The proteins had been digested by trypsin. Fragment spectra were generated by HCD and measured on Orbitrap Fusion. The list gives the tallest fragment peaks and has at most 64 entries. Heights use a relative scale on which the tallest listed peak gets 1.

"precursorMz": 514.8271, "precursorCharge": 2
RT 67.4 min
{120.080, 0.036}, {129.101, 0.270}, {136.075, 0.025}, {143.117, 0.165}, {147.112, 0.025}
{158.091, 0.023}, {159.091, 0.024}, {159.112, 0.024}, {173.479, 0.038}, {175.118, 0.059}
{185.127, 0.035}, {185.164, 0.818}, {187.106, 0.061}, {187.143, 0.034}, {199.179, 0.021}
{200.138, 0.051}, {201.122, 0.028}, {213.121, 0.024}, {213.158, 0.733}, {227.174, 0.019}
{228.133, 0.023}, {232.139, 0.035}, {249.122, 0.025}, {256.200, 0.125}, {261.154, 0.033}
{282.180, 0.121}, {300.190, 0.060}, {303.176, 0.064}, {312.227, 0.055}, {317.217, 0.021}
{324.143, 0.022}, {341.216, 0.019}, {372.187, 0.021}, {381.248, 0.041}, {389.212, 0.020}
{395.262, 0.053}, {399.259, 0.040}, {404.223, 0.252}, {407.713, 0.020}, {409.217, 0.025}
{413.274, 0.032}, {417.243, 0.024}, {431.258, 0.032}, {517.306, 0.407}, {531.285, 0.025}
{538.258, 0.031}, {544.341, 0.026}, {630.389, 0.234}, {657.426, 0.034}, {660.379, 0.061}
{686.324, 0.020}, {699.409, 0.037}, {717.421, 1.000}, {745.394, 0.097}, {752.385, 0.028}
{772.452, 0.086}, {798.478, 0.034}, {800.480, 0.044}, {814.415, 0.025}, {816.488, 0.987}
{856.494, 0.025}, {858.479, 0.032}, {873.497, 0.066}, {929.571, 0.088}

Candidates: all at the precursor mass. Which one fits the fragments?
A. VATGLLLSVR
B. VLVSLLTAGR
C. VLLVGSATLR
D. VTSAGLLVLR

Pick B, VLVSLLTAGR.

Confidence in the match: confident
Peak identities:
- 158.091: y1-NH3
- 159.112: internal-VS-CO
- 175.118: y1
- 185.164: a2
- 187.106: internal-VS
- 199.179: internal-LL-CO
- 201.122: internal-SL
- 213.158: b2
- 227.174: internal-LL
- 232.139: y2
- 282.180: internal-LVS-H2O
- 300.190: internal-LVS
- 303.176: y3
- 312.227: b3
- 381.248: b4-H2O
- 399.259: b4
- 404.223: y4
- 413.274: internal-LVSL
- 517.306: y5
- 630.389: y6
- 699.409: y7-H2O
- 717.421: y7
- 798.478: y8-H2O
- 816.488: y8
- 929.571: y9